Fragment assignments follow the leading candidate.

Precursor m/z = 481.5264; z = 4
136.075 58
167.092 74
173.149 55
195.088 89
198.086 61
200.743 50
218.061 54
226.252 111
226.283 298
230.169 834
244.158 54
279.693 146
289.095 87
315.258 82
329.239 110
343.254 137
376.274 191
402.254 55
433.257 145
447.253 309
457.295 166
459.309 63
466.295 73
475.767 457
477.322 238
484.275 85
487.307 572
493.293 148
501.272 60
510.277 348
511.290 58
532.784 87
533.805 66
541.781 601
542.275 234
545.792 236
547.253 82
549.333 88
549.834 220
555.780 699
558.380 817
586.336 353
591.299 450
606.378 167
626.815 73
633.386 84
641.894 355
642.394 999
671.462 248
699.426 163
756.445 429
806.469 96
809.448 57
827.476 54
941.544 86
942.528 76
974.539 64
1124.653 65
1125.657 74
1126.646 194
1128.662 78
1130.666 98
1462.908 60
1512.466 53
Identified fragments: y1 (376.274) | y2 (459.309) | y3 (558.380) | y3(2+) (279.693) | y4 (671.462) | b1 (329.239) | b2 (457.295) | b3 (586.336) | b4 (699.426) | b5 (756.445) | b6(2+) (447.253) | b7(2+) (475.767) | b8(2+) (555.780) | b9(2+) (591.299) | b10(2+) (626.815) | int(GC(cam)A) (289.095) | intact tag (230.169)
Candidates:
  (tmt)-VQELGHGC(cam)AALVT(-h2o)K(tmt) (tentative, 50%)
Measured neutral mass: 1922.076 Da

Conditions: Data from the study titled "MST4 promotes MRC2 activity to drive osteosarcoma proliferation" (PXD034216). The sample material stems from Homo sapiens. Sample details: strain: SaOS-2; material: osteosarcoma cells; tmt mix: MST4 overexpression and empty vector control, three replicates each. Peptides were generated by digestion with trypsin. Acquisition details: instrument Orbitrap Fusion, fragmentation HCD.